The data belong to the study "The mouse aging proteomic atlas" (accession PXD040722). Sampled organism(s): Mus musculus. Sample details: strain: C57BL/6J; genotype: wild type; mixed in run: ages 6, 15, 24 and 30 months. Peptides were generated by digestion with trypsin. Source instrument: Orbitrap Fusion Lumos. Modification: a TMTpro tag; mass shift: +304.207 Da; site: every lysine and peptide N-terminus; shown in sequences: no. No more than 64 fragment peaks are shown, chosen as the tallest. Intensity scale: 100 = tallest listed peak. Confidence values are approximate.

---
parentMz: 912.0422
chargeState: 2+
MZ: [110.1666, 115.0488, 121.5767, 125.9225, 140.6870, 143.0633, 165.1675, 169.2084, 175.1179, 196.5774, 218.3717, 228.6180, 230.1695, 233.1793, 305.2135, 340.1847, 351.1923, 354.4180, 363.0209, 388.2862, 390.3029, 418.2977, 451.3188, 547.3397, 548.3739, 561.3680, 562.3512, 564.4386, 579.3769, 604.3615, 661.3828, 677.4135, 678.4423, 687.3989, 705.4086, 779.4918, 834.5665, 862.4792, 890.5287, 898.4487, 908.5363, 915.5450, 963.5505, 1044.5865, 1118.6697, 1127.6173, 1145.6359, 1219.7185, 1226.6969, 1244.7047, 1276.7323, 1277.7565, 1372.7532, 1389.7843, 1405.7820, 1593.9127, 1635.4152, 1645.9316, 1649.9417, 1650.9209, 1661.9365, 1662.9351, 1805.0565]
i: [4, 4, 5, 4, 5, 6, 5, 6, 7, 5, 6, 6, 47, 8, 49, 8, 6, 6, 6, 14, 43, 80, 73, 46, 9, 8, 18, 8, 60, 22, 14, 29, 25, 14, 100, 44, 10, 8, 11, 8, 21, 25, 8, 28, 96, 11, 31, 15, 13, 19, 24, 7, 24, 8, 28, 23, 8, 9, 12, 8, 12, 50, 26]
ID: IEGTPLETVQK, near certain
Modifications: only the fixed ones
Chemical formula: C69[13C]14H141N15[15N]4O25
Monoisotopic mass: 1822.0697 Da
Error: +0.1 ppm
Explained intensity: 72%
Cleavages seen: 9 of 10
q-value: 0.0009
Taxon: Mus musculus
Precursor neutral mass: 1822.070 Da
Peak assignments:
451.32	y1
579.38	y2
678.44	y3
779.49	y4
908.54	y5
1118.67	y7
1219.72	y8
1276.73	y9
1405.78	y10
418.30	b1
547.34	b2
604.36	b3
705.41	b4
915.55	b6
1044.59	b7
1145.64	b8
1244.70	b9
1372.75	b10
561.37	y2-H2O
562.35	y2-NH3
890.53	y5-H2O
687.40	b4-H2O
1127.62	b8-H2O
1226.70	b9-H2O
390.30	a1
677.41	a4
340.18	PLE internal
305.21	tag ion